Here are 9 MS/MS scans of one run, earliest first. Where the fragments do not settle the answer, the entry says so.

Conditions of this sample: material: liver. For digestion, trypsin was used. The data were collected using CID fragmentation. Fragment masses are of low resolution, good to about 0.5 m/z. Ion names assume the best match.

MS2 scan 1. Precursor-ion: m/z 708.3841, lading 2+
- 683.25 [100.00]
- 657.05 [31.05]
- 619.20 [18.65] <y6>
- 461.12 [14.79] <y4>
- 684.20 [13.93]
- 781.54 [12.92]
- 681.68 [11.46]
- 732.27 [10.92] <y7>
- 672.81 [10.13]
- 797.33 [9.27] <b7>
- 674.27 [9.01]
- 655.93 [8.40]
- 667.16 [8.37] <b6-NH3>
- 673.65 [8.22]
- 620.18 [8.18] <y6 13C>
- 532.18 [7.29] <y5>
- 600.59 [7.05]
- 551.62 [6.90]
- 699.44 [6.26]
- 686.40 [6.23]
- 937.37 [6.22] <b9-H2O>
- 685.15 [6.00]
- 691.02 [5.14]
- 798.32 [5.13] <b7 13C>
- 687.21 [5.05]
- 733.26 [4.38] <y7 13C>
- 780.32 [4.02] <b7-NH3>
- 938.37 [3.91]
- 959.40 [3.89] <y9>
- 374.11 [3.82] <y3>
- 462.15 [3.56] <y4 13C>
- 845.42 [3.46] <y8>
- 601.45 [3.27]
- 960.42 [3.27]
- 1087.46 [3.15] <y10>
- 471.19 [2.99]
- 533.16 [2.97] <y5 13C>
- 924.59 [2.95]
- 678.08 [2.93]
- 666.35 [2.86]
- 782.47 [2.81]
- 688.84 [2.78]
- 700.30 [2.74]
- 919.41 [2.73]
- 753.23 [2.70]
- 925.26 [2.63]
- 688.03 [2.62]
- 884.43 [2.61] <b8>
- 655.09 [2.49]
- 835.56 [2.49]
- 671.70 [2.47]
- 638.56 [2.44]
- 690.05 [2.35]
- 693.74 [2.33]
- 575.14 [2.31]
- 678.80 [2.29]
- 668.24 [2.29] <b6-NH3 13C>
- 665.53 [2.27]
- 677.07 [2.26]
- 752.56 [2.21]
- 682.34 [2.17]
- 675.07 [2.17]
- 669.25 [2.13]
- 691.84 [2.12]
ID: [Carbamidomethyl]-ASLQNLLSASQAR (confidence 0.65)

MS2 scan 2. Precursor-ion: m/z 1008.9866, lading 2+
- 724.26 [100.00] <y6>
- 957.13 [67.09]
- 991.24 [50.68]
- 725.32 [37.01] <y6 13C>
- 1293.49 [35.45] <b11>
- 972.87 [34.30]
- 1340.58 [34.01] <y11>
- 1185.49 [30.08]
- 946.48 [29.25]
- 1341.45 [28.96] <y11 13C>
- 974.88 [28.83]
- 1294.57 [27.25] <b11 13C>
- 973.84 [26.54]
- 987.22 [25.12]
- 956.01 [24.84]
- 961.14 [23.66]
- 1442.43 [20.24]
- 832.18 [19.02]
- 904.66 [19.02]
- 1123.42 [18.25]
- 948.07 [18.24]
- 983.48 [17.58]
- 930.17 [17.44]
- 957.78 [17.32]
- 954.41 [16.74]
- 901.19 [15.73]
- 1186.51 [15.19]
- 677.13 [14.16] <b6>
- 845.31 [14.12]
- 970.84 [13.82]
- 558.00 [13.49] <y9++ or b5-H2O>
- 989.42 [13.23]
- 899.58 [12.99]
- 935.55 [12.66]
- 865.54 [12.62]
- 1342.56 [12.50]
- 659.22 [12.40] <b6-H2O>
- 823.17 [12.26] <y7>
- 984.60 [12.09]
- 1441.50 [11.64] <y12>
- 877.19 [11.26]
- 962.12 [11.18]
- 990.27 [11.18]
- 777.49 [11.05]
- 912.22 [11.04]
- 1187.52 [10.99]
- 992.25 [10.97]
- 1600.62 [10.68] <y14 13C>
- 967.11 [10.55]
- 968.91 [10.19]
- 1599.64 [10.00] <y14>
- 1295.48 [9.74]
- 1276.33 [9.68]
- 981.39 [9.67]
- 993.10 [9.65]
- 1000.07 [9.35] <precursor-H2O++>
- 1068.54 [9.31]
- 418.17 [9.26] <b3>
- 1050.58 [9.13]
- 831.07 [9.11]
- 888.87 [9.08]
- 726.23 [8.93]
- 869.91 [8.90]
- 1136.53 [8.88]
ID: [Carbamidomethyl]-FNVSATPEQYVPYSTTR (confidence 0.40)

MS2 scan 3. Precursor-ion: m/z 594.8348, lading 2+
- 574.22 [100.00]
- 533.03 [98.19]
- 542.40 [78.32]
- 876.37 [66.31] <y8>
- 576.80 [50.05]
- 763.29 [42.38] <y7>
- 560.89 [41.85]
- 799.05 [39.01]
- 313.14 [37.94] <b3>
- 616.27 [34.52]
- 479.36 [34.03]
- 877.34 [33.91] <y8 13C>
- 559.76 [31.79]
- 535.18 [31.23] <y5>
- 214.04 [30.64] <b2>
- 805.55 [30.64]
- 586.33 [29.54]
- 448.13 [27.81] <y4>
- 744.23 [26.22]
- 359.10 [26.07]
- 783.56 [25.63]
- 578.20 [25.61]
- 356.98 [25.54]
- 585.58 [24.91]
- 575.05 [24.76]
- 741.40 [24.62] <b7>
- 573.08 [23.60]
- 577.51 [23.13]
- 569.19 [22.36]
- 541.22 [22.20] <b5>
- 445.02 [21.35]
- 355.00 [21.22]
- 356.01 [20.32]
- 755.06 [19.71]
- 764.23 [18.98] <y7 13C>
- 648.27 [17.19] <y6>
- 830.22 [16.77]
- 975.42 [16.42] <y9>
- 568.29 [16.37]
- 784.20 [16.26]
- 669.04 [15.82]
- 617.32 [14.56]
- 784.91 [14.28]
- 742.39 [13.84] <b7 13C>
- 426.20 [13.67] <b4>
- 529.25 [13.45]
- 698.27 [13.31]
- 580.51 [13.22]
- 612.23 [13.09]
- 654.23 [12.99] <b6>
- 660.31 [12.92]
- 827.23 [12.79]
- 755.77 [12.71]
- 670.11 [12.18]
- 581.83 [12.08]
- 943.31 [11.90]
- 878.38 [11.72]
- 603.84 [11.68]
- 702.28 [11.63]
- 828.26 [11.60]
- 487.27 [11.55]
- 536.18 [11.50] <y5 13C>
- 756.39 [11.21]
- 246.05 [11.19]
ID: [Carbamidomethyl]-VGVIDLSPFGK (confidence 0.70)

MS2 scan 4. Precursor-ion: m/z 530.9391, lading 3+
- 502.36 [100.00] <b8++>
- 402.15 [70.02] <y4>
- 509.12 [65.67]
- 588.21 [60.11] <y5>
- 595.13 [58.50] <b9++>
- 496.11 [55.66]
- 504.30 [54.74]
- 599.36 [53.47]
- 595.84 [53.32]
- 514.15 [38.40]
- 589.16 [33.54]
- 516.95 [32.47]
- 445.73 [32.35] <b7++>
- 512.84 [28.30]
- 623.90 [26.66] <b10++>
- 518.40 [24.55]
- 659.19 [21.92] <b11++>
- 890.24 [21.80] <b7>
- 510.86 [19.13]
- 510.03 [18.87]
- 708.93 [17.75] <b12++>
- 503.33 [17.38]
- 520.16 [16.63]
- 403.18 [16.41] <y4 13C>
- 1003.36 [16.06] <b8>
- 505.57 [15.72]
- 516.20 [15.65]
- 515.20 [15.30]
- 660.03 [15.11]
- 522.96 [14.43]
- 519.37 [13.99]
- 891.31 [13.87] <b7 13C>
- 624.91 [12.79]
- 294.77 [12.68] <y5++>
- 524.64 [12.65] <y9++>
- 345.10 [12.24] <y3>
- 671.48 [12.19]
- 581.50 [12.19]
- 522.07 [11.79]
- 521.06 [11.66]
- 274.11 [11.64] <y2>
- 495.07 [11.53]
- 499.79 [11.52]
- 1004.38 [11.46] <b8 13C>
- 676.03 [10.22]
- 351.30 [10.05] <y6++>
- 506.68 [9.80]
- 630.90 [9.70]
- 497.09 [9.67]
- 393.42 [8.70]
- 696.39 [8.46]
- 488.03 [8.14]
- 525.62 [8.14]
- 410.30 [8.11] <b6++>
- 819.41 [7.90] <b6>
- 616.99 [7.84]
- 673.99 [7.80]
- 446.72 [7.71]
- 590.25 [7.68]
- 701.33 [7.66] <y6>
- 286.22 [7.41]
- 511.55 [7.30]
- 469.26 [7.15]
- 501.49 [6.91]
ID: [Carbamidomethyl]-RDVDFEAIWGAVR (confidence 0.50) / RDVD[Carbamidomethyl]FEAIWGAVR (confidence 0.05) / RD[Carbamidomethyl]VDFEAIWGAVR (confidence 0.05) / RDVDFE[Carbamidomethyl]AIWGAVR (confidence 0.05)

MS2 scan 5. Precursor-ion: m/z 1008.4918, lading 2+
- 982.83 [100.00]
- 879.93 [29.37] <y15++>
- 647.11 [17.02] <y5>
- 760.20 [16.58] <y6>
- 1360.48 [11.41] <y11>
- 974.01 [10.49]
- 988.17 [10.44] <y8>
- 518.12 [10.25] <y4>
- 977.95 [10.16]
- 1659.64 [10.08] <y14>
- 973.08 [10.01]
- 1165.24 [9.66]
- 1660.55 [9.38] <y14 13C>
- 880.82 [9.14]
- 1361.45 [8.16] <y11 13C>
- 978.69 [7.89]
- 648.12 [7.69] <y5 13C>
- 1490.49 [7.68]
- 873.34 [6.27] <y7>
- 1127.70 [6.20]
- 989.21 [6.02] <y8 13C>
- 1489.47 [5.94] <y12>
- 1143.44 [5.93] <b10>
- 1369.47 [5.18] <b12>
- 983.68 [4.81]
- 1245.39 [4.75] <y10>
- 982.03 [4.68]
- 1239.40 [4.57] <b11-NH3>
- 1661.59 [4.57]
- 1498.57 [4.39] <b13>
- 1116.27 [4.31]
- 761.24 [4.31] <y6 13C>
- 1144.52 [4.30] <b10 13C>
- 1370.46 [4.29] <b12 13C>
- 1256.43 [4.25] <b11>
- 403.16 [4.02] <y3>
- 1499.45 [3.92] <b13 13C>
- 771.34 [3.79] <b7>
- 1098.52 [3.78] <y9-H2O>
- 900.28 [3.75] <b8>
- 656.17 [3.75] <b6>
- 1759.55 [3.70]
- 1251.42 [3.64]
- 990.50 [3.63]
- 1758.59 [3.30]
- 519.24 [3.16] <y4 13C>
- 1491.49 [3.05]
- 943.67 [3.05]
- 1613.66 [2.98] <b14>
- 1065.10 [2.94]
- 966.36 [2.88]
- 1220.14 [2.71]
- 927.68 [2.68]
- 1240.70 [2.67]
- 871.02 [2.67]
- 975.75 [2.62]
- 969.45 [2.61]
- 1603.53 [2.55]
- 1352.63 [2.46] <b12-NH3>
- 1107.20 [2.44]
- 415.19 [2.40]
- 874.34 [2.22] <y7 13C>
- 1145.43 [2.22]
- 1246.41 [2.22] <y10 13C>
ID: [Carbamidomethyl]-LSVGLEDEQDLLEDLDR (confidence 0.70)

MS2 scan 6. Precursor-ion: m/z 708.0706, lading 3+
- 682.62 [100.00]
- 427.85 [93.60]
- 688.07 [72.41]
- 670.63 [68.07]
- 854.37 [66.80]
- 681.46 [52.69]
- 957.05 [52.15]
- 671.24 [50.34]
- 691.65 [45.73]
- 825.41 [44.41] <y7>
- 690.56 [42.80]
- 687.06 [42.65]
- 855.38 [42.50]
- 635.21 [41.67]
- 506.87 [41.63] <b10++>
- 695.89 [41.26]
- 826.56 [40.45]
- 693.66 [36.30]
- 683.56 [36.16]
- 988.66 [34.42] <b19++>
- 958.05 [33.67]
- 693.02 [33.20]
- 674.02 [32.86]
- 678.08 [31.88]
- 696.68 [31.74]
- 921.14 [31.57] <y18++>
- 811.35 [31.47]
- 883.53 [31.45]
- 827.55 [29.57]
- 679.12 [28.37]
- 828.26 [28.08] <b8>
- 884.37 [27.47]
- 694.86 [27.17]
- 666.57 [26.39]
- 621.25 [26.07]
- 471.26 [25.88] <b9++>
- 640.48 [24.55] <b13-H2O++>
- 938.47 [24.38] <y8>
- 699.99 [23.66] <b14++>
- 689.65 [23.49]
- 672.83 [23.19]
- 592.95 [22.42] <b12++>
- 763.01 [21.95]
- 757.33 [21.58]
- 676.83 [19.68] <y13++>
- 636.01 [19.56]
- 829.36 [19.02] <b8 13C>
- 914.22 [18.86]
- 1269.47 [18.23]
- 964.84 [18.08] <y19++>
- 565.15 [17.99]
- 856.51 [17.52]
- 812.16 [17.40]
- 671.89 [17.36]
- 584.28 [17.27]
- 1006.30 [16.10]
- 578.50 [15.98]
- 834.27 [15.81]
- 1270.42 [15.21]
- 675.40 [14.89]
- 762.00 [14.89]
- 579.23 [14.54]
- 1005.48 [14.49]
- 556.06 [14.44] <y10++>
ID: [Carbamidomethyl]-HSLAFASGLAATITITHLLK (confidence 0.70) / H[Carbamidomethyl]SLAFASGLAATITITHLLK (confidence 0.20)

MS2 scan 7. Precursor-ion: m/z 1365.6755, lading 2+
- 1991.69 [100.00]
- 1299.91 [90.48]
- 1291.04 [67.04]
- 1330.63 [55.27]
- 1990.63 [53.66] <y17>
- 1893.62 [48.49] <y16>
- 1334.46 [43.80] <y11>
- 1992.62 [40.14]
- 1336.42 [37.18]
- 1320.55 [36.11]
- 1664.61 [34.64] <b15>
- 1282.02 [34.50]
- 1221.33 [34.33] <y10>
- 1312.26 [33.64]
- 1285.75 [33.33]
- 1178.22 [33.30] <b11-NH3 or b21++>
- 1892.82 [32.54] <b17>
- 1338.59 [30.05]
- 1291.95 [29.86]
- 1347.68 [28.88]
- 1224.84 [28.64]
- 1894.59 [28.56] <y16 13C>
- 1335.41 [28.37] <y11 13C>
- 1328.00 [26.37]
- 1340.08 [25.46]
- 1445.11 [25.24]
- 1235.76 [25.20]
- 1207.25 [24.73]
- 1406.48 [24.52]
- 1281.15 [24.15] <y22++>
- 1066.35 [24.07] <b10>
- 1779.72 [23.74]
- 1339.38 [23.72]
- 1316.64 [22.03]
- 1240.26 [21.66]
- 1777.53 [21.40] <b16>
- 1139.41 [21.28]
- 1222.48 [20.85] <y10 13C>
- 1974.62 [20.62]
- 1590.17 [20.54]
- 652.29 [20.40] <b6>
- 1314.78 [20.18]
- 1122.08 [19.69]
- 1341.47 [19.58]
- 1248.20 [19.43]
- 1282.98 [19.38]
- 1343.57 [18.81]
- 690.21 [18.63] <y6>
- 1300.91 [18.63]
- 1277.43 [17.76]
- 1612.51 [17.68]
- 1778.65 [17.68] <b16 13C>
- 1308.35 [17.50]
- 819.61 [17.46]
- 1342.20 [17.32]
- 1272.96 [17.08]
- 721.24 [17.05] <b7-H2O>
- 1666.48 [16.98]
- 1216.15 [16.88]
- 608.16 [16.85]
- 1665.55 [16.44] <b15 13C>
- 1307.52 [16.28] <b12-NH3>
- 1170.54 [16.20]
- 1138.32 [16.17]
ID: APLQELSPTEEEALRLDFSNNGWL at M+1 (confidence 0.85) / APLQELSPTEEEALRLDFSNN[Deamidated]GWL (confidence 0.10)
Mods: none
Elemental formula: C121H185N31O41
Calculated monoisotopic mass: 2728.3344 Da
Intensity explained: 30%
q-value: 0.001

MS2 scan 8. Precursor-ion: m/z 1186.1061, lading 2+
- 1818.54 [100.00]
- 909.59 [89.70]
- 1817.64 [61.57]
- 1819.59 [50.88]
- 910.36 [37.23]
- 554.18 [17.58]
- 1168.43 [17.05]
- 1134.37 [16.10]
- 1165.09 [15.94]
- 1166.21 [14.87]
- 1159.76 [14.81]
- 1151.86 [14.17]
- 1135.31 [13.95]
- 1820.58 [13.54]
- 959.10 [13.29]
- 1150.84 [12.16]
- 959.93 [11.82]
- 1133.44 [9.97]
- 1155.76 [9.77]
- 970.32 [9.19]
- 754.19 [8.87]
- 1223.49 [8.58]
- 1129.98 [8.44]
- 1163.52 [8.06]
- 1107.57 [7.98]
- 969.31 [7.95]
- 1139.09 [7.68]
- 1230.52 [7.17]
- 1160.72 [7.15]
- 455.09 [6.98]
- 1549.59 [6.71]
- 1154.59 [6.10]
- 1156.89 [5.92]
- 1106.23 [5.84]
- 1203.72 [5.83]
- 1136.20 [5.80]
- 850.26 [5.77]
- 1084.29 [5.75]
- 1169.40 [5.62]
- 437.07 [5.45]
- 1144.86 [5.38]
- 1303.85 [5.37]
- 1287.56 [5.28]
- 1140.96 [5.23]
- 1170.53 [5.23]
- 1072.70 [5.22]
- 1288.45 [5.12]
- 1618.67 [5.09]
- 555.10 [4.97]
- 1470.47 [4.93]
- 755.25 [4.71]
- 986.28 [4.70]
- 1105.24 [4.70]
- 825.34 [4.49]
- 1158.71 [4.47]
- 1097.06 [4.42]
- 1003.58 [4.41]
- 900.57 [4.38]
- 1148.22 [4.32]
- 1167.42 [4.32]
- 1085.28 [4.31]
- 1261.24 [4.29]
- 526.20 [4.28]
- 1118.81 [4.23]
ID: not identified

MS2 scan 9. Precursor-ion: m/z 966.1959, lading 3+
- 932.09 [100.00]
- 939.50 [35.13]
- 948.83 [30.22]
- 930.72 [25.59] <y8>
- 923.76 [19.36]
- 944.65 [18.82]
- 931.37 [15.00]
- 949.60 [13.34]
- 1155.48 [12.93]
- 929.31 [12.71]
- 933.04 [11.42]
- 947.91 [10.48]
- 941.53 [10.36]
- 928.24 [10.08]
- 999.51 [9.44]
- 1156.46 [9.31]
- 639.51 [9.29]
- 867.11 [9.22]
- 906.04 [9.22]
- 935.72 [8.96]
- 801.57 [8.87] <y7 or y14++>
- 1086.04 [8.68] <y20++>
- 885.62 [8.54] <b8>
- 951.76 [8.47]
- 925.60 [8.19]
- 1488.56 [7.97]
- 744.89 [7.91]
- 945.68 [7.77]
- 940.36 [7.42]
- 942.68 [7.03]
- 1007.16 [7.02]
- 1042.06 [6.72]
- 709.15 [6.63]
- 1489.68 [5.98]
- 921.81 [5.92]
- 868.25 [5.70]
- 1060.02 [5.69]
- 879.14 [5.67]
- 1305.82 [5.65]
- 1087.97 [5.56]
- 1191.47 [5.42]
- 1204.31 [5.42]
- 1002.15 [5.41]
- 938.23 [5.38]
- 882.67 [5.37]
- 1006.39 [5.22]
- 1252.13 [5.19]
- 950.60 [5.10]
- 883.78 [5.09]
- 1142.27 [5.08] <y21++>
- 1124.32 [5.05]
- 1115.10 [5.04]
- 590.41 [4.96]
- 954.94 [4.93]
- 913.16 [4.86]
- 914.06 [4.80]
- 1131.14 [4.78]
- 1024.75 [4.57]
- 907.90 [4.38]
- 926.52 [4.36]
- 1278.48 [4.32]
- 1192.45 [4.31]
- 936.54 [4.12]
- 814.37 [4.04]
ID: [Carbamidomethyl]-VQELSLSAPLTVLPTVTC[Carbamidomethyl]EDTIAILR (confidence 0.35)